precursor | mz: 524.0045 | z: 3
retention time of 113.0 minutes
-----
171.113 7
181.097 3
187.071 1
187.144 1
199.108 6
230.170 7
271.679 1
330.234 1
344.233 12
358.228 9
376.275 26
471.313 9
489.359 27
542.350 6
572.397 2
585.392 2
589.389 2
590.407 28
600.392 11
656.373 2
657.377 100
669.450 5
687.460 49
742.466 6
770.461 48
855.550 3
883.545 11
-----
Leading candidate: [TMT6plex]-QLADLLPTIK[TMT6plex], 0.99
Modified residues: a TMT 6/10/11-plex tag on the N-terminus and a TMT 6/10/11-plex tag on K10 | Chemical formula: C67[13C]8H130N14[15N]2O19 | Calculated monoisotopic mass: 1568.9907 Da | Cleavages seen: 9 of 9 | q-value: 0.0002 | Precursor neutral mass: 1568.992 Da | Stretches of unproven order: none
Interpreted peaks: [(376.275, "y1 +K[TMT6plex]"), (489.359, "y2 +I"), (590.407, "y3 +T"), (687.460, "y4 +P"), (344.233, "y4 2+"), (358.228, "b1 +[TMT6plex]-Q"), (471.313, "b2 +L"), (542.350, "b3 +A"), (657.377, "b4 +D"), (770.461, "b5 +L"), (883.545, "b6 +L"), (572.397, "y3-H2O"), (669.450, "y4-H2O"), (330.234, "a1"), (742.466, "a5"), (855.550, "a6"), (171.113, "internal PT-CO"), (181.097, "internal PT-H2O"), (187.071, "internal AD"), (199.108, "internal PT"), (230.170, "intact tag")]

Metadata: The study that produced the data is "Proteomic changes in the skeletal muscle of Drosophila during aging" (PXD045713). The sample comes from Drosophila melanogaster. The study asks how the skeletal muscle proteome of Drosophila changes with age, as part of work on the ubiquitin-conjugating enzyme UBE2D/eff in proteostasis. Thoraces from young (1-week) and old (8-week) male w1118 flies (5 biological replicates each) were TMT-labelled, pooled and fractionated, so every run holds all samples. Experimental condition: run type: fraction series; strain: w1118; material: thorax (skeletal muscle), male; mixed conditions: age 1 week and 8 weeks; fraction: 12. The proteins underwent trypsin digestion. Mass spectrometer Orbitrap Fusion, fragmentation HCD.